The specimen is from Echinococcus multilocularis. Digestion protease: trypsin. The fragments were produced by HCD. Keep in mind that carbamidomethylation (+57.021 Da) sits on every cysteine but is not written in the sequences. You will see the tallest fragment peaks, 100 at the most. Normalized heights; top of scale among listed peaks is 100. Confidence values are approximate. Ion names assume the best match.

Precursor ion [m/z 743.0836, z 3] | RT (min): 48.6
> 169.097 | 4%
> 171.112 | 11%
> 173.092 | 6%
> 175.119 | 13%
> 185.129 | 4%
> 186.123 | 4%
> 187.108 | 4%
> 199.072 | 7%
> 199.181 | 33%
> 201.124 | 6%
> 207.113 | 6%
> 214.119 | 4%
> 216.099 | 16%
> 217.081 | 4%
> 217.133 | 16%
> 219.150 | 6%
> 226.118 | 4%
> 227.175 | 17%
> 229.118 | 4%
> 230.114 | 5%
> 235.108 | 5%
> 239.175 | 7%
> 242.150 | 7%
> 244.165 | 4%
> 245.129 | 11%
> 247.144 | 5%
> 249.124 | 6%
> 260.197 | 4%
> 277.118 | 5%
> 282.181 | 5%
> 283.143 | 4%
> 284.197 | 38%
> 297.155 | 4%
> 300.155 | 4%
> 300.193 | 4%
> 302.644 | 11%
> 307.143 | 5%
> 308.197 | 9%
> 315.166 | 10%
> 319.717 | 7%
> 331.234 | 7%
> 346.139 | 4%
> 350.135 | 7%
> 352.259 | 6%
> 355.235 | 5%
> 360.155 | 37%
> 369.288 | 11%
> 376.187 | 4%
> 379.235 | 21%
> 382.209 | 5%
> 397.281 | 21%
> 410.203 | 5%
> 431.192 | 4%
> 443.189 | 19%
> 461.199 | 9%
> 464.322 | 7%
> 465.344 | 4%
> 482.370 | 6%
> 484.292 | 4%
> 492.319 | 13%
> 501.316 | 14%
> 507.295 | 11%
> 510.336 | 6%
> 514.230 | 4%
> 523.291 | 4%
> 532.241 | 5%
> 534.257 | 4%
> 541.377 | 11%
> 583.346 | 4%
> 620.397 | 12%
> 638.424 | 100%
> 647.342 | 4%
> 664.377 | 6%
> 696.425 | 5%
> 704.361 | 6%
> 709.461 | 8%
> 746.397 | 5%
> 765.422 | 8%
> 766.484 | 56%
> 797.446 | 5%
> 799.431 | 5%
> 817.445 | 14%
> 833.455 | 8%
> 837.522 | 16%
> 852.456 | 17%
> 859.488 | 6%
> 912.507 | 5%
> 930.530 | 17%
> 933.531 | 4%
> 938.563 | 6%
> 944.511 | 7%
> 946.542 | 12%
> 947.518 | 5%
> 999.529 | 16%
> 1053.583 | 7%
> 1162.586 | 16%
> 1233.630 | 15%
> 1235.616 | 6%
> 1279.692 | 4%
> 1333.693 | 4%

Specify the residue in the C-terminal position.
Lysine (K)

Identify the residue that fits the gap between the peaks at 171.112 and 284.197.
The match is leucine or isoleucine (L/I): gap 113.085, residue mass 113.084.

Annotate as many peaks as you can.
{"171.11": "b2+", "226.12": "int(GAP)", "230.11": "int(TAG)", "260.20": "y2+", "282.18": "int(PLA)", "284.20": "b3+", "297.16": "int(AGAP)", "300.16": "int(LGE)", "308.20": "int(PPL)", "319.72": "y6++", "331.23": "y3+", "350.14": "int(GEY)", "355.24": "y7++", "360.16": "int(PFD)", "369.29": "a4+", "379.24": "int(APPL)", "397.28": "b4+", "431.19": "int(APFD)", "461.20": "int(EYAP)", "492.32": "int(PPLAI)", "532.24": "int(PFDTA)", "541.38": "y5+", "638.42": "y6+", "696.43": "b7+", "709.46": "y7+", "766.48": "y8+", "837.52": "y9+", "859.49": "b8+", "930.53": "b9+", "938.56": "y10+", "1053.58": "y11+", "1279.69": "y13-H2O+"}

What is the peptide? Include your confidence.
1) IGLLLGEYAPFDTAGAPPLAIK - very strong

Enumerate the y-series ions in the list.
y2, y3, y5, y6, y7, y8, y9, y10 and y11.